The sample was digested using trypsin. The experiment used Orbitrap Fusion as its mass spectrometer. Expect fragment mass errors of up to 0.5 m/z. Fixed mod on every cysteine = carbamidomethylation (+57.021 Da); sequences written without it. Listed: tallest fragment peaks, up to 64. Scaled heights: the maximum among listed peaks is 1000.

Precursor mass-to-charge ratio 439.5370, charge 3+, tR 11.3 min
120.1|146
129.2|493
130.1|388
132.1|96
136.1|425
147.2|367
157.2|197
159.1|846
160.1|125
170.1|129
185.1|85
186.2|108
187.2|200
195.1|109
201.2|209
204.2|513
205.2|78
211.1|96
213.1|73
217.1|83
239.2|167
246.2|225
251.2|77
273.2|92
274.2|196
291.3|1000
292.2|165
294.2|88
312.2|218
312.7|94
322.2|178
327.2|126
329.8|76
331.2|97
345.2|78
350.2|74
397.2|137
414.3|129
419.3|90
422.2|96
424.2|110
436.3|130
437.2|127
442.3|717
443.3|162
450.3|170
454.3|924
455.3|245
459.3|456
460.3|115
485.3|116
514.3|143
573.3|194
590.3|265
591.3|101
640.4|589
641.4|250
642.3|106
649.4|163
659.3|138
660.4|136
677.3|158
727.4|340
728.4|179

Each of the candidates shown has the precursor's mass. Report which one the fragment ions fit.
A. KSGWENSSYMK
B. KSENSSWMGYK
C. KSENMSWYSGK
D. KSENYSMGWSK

C (KSENMSWYSGK).

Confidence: 0.99
Annotation: 129.2 [y1-H2O], 136.1 [immonium Y], 147.2 [y1], 159.1 [immonium W], 186.2 [y2-H2O], 187.2 [y2-NH3], 204.2 [y2], 273.2 [y3-H2O], 274.2 [y3-NH3], 291.3 [y3], 327.2 [b3-H2O], 345.2 [b3], 436.3 [y4-H2O], 442.3 [b4-NH3], 443.3 [b4-NH3 13C], 454.3 [y4], 455.3 [y4 13C], 459.3 [b4], 460.3 [b4 13C], 590.3 [b5], 591.3 [b5 13C], 640.4 [y5], 641.4 [y5 13C], 659.3 [b6-H2O], 677.3 [b6], 727.4 [y6], 728.4 [y6 13C]